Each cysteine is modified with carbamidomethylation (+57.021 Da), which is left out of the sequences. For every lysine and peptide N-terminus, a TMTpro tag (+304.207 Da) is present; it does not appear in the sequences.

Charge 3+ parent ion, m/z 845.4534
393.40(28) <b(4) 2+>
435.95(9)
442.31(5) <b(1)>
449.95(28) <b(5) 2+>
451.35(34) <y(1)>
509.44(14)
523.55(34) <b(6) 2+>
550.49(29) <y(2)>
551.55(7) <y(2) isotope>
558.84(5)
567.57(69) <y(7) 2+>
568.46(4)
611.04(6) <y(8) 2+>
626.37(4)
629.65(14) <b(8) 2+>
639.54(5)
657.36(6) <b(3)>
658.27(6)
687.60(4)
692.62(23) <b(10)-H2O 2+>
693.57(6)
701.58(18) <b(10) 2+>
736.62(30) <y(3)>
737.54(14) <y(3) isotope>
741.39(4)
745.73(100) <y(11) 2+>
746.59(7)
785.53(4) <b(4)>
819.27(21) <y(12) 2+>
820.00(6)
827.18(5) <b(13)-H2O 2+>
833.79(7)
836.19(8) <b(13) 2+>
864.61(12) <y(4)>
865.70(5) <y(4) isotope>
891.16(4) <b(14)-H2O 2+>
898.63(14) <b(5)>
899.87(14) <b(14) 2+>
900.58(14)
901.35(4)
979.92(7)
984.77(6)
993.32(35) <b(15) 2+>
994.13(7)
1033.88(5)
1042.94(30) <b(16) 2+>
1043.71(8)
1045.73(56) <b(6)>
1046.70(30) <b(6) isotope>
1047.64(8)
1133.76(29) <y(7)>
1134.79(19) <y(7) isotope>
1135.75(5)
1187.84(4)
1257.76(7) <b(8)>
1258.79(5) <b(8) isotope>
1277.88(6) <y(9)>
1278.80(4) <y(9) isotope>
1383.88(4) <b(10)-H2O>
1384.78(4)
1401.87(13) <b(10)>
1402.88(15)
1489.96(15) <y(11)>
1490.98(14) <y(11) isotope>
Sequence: HSQQLFPDGSPGDQWVK
Posterior probability: 99%
Mods: only the fixed ones; Elemental formula: C102[13C]14H174N26[15N]4O33; Calculated mass: 2533.3211 Da; Error: +6.8 ppm; Share of listed intensity explained: 83%; Bond coverage: 12 of 16; From protein: m7GpppN-mRNA hydrolase (DCP2, Q8IU60); Protein positions: 275-291; Neutral mass: 2533.338 Da

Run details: The sample originates from Homo sapiens. Sample details: strain: Ramos; material: cells. Proteins were proteolysed with trypsin. Ions fragmented via CID. The fragment scans are low resolution (about ±0.5 m/z).